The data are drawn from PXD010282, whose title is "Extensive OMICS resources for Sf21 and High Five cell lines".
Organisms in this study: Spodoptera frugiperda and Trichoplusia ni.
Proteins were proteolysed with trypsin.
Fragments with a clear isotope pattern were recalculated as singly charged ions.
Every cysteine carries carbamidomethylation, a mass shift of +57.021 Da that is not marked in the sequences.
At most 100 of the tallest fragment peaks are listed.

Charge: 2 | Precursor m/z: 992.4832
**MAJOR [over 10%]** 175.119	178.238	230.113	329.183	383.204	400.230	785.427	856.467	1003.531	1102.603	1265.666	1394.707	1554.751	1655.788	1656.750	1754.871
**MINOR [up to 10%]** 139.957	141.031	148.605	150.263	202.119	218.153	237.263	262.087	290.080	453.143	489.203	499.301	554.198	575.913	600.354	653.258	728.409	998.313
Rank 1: TQVTCEYVFAGGATVPQR [0.99]
Calculated mass: 1982.9520 Da
Mass error: -0.1 ppm
Matched intensity: 89%
Bond coverage: 14 of 17
Labelled peaks: 175.119 = y1 | 400.230 = y3 | 499.301 = y4 | 600.354 = y5 | 728.409 = y7 | 785.427 = y8 | 856.467 = y9 | 1003.531 = y10 | 1102.603 = y11 | 1265.666 = y12 | 1394.707 = y13 | 1554.751 = y14 | 1655.788 = y15 | 1754.871 = y16 | 230.113 = b2 | 329.183 = b3 | 383.204 = y3-NH3 | 202.119 = a2 | 262.087 = internal-TC | 290.080 = internal-CE | 453.143 = internal-CEY